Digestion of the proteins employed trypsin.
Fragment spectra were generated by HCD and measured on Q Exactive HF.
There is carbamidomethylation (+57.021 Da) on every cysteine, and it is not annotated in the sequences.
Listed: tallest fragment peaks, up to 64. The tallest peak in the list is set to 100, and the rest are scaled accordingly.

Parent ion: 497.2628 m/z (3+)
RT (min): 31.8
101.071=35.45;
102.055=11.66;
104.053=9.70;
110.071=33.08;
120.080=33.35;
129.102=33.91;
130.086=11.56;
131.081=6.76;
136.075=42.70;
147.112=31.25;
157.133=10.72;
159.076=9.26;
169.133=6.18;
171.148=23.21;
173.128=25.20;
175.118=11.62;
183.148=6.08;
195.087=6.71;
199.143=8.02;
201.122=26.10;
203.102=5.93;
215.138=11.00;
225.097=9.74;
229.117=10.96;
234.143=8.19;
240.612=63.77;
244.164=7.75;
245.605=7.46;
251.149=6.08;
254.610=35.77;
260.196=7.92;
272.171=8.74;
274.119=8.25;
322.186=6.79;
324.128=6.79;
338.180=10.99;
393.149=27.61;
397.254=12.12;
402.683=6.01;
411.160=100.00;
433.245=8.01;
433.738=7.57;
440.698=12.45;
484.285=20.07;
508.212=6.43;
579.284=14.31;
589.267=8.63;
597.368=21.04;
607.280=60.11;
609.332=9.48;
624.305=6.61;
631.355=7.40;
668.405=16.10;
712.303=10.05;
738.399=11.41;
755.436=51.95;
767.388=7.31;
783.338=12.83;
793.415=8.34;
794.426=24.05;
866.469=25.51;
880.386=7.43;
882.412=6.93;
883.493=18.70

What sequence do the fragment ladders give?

Converting the precursor at m/z 497.2628 (3+) to neutral mass gives 1488.767 Da.

y series read C-terminus first; origin at water plus a proton (19.018):
y1 147.112: +128.094 = K
y2 260.196: +113.084 = L/I
y3 397.254: +137.058 = H
y4 484.285: +87.031 = S
y5 597.368: +113.083 = L/I
y6 668.405: +71.037 = A
y7 755.436: +87.031 = S
y8 883.493: +128.057 = Q
Spacing between the final y ion and MH+: 606.28 = residues not identified by this step

b series, read from the N-terminus, starting from a proton (1.007):
b2 195.087: +194.080 = a gap that could be G + H
b3 324.128: +129.041 = E
b4 411.160: +87.032 = S
b5 508.212: +97.052 = P
b6 607.280: +99.068 = V

Sequence with mass gaps: [gap 194.080]ESPVQSALSHLK. Leu and Ile weigh the same, so both are written L.

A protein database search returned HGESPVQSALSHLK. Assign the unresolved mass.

194.080 Da is HG, whose residues add up to 194.080.
Calculated mass 1488.768 Da; observed 1488.767 Da.

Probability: 99%
Fragment ions: 147.112 (y1), 260.196 (y2), 397.254 (y3), 484.285 (y4), 597.368 (y5), 668.405 (y6), 755.436 (y7), 883.493 (y8), 195.087 (b2), 324.128 (b3), 411.160 (b4), 508.212 (b5), 254.610 (b5++), 607.280 (b6), 129.102 (y1-H2O), 130.086 (y1-NH3), 866.469 (y8-NH3), 433.245 (y8-H2O++), 433.738 (y8-NH3++), 393.149 (b4-H2O), 245.605 (b5-H2O++), 589.267 (b6-H2O), 402.683 (b8-H2O++), 579.284 (a6), 131.081 (int. SA-CO), 159.076 (int. SA), 173.128 (int. LS-CO), 201.122 (int. LS), 225.097 (int. SH), 251.149 (int. HL), 338.180 (int. LSH), 101.071 (imm. Q), 102.055 (imm. E), 110.071 (imm. H)